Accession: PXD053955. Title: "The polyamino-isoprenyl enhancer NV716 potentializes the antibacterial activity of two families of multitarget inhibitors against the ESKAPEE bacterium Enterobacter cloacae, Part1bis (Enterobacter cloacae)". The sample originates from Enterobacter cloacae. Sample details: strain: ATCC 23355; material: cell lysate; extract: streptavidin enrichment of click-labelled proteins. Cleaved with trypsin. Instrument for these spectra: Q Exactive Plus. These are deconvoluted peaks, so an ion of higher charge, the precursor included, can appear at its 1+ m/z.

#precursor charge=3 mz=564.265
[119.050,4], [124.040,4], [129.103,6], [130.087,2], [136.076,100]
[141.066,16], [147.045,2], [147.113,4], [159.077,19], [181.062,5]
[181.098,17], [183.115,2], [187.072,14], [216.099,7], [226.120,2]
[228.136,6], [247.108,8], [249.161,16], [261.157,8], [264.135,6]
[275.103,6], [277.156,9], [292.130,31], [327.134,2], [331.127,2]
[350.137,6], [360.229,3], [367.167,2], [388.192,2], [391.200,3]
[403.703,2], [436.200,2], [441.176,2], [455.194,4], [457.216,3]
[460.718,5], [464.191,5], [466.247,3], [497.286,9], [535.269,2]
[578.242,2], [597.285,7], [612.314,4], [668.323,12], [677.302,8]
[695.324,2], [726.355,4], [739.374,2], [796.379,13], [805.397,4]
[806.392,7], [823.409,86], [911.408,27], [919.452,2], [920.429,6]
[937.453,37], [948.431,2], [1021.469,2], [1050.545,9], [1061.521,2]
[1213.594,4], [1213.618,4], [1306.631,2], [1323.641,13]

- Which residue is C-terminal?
  K = lysine.

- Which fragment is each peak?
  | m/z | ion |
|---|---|
| 147.113 | y1 |
| 261.157 | y2 |
| 360.229 | y3 |
| 497.286 | y4 |
| 612.314 | y5 |
| 726.355 | y6 |
| 823.409 | y7 |
| 937.453 | y8 |
| 1050.545 | y9 |
| 1213.594 | y10 |
| 187.072 | b2 |
| 350.137 | b3 |
| 129.103 | y1-H2O |
| 130.087 | y1-NH3 |
| 805.397 | y7-H2O |
| 919.452 | y8-H2O |
| 920.429 | y8-NH3 |
| 460.718 | y8-NH3++ |
| 1323.641 | y11-H2O |
| 159.077 | a2 |
| 228.136 | internal LN |
| 249.161 | internal YL-CO |
| 264.135 | internal YQ-CO |
| 277.156 | internal YL |
| 292.130 | internal YQ |
| 327.134 | internal PND |
| 391.200 | internal YLN |
| 441.176 | internal NPND |
| 455.194 | internal YQY |
| 464.191 | internal PNDH |
| 677.302 | internal PNDHVN |
| 136.076 | imm. Y |

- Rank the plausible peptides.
  GEYQYLNPNDHVNK
Conf.: 99%
Other candidates: none in contention

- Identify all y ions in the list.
  y1, y2, y3, y4, y5, y6, y7, y8, y9 and y10.